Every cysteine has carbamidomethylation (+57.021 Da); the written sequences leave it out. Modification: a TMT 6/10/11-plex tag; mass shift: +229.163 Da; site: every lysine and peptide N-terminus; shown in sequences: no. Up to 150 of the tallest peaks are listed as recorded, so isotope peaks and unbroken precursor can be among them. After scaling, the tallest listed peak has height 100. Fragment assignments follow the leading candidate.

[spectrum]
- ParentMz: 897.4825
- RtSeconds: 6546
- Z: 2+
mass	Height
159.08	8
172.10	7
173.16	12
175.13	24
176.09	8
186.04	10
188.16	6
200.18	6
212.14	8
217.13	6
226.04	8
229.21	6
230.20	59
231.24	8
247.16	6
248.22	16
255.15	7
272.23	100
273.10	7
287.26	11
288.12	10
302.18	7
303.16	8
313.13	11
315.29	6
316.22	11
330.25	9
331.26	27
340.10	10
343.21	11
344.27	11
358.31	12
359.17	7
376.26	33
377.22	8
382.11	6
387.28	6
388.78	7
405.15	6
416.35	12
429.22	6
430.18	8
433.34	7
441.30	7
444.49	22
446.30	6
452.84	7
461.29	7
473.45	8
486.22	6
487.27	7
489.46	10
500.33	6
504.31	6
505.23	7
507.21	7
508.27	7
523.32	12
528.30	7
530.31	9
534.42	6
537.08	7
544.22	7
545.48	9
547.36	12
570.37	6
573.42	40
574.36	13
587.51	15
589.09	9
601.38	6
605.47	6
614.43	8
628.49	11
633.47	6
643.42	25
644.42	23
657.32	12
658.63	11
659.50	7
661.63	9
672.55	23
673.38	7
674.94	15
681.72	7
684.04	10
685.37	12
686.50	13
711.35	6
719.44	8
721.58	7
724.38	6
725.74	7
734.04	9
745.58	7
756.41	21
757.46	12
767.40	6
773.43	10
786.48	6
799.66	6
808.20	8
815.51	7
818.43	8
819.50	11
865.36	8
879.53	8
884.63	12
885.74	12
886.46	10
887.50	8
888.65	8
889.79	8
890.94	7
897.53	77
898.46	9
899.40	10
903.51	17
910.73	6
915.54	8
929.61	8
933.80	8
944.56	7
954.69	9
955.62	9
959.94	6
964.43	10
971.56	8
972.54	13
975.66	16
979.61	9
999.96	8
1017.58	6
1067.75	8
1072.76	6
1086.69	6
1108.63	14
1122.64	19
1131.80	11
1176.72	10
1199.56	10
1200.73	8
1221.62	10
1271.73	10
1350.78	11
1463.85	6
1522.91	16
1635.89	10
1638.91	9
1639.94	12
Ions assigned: 376.26 y1 +K, 523.32 y2 +F, 686.50 y3 +Y, 815.51 y4 +E, 975.66 y5 +C, 1122.64 y6 +F, 1221.62 y7 +V, 1350.78 y8 +E, 1463.85 y9 +I, 331.26 b1 +T, 444.49 b2 +I, 573.42 b3 +E, 672.55 b4 +V, 819.50 b5 +F, 979.61 b6 +C, 1108.63 b7 +E, 1271.73 b8 +Y, 358.31 y1-H2O, 416.35 a2, 545.48 a3, 888.65 prec-H2O++, 377.22 y1 13C, 574.36 b3 13C, 673.38 b4 13C
Interpretation: TIEVFCEYFK (0.99)
Mass error: +1.6 ppm | Matched intensity: 21% | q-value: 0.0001 | Organism: Homo sapiens

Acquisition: The sample originates from Homo sapiens. Protein cleavage by trypsin. Setup: Orbitrap Fusion, HCD. Fragment tolerance: 0.5 m/z.